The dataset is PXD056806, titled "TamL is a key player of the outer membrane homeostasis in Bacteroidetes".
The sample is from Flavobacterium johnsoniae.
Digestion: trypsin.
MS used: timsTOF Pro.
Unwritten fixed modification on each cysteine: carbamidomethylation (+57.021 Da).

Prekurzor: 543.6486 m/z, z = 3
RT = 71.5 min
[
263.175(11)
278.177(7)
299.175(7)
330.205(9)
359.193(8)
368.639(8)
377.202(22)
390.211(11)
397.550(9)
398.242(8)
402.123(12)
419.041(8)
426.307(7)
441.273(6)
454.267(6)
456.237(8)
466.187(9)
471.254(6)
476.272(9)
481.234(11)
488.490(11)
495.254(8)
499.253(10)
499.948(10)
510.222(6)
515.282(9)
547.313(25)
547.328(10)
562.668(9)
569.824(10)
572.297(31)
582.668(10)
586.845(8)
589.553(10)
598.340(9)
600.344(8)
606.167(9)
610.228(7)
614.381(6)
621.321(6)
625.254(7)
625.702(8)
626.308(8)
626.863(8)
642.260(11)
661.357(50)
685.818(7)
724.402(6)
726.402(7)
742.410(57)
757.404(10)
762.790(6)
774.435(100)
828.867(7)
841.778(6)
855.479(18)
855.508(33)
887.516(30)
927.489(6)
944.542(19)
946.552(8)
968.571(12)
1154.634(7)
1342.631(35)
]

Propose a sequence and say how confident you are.
TKN(+0.98)GLGIGILNAVTEK - strong

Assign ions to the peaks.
[(359.193, "y(3)-H2O"), (377.202, "y(3)"), (398.242, "internal GILN"), (476.272, "y(4)"), (515.282, "b(5)"), (547.313, "y(5)"), (572.297, "b(6)"), (626.863, "b(13)++"), (661.357, "y(6)"), (724.402, "b(8)-H2O"), (742.410, "b(8)"), (757.404, "y(7)-NH3"), (774.435, "y(7)"), (855.479, "b(9)"), (887.516, "y(8)"), (944.542, "y(9)"), (968.571, "b(10)")]

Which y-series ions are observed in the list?
y3, y4, y5, y6, y7, y8 and y9.

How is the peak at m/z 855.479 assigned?
The peak at m/z 855.479 is assigned to b(9), which represents the first 9 residues (TKNGLGIGI), charge 1+.